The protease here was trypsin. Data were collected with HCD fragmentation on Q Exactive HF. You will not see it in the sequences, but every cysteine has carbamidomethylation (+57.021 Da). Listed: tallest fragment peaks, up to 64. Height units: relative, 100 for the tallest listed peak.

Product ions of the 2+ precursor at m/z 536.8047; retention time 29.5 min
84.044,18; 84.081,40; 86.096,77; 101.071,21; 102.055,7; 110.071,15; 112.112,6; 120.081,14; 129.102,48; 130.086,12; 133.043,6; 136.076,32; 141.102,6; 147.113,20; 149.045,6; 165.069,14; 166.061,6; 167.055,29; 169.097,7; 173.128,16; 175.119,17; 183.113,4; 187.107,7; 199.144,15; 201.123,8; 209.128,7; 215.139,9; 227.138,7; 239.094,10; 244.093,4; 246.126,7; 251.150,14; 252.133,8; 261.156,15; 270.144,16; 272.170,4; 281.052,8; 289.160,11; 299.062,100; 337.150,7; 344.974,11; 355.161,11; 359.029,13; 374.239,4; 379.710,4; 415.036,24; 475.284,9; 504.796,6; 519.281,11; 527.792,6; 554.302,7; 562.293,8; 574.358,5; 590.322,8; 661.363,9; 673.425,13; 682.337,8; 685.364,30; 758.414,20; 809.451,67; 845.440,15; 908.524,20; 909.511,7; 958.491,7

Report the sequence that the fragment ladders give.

The uncharged mass of the precursor at m/z 536.8047 (2+) is 1071.595 Da.

The y ladder begins at 19.018 (water plus a proton) and is read from the C-terminus:
y1 147.113: +128.095 = K
y2 261.156: +114.043 = N
y3 374.239: +113.083 = L/I
y4 475.284: +101.045 = T
y5 574.358: +99.074 = V
y6 673.425: +99.067 = V
Gap between the last y ion and the whole peptide (MH+): 399.18 = a gap, left open

That gives <399.18>VVTLNK; these steps do not settle the rest. Read L as L or I.

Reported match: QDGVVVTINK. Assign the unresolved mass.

399.18 Da is QDGV, whose residues add up to 399.175.
Whole peptide: calculated 1071.592 Da, measured 1071.595.

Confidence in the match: 99%
Matched peaks:
ion	m/z
L/I immonium	86.096
y1-H2O	129.102
K-NH3 immonium	84.081
a1	101.071
y1	147.113
Q-NH3 immonium	84.044
y2	261.156
y6	673.425
y1-NH3	130.086
y4	475.284
b7-NH3	682.337
y5	574.358
b2	244.093
y3	374.239